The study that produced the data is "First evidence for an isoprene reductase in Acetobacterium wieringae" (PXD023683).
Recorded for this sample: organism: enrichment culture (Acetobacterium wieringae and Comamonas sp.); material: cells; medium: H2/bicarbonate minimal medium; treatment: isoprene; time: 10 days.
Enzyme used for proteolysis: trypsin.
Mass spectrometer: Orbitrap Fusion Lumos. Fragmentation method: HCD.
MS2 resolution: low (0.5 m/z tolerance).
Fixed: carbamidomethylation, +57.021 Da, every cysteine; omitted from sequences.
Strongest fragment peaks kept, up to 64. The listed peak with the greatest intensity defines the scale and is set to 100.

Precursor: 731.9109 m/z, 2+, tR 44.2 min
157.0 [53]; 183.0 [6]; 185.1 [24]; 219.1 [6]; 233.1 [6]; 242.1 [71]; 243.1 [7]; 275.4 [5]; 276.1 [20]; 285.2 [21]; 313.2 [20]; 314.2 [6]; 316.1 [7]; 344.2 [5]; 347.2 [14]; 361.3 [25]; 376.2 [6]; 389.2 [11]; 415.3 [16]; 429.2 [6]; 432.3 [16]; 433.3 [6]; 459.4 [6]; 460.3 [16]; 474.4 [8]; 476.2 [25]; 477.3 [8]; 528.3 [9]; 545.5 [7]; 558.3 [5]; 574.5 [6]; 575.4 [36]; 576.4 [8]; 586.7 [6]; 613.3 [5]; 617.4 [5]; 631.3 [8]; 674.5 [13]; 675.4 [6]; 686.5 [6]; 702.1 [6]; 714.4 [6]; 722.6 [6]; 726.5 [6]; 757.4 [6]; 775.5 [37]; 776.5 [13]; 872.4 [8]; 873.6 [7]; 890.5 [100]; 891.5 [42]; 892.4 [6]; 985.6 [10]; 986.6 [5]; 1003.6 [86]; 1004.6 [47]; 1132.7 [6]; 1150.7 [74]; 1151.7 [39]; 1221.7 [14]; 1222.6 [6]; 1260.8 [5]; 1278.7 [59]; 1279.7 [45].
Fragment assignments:
m/z 890.5: y8
m/z 1003.6: y9
m/z 1150.7: y10
m/z 242.1: b3
m/z 1278.7: y12
m/z 157.0: a2
m/z 1004.6: y9 13C
m/z 1279.7: y12 13C
m/z 891.5: y8 13C
m/z 1151.7: y10 13C
m/z 775.5: y7
m/z 575.4: y5
m/z 476.2: y4
m/z 361.3: y3
m/z 185.1: b2
m/z 285.2: a4
m/z 313.2: b4
m/z 460.3: b5
m/z 432.3: a5
m/z 1221.7: y11
m/z 776.5: y7 13C
m/z 674.5: y6
m/z 985.6: y9-H2O
m/z 872.4: y8-H2O
m/z 576.4: y5 13C
m/z 477.3: y4 13C
m/z 675.4: y6 13C
m/z 1132.7: y10-H2O
m/z 1222.6: y11 13C
m/z 757.4: y7-H2O
m/z 558.3: y5-NH3
m/z 1260.8: y12-H2O
m/z 344.2: y3-NH3
Assignment: ALGAFLDTVVDTLK
How sure: 0.99
Next best: none
Mods: none; Molecular formula: C67H111N15O21; Theoretical neutral mass: 1461.8079 Da; Backbone bonds with an ion: 10 of 13; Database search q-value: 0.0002; Residues the ladder does not order: A1-L2, T12-K14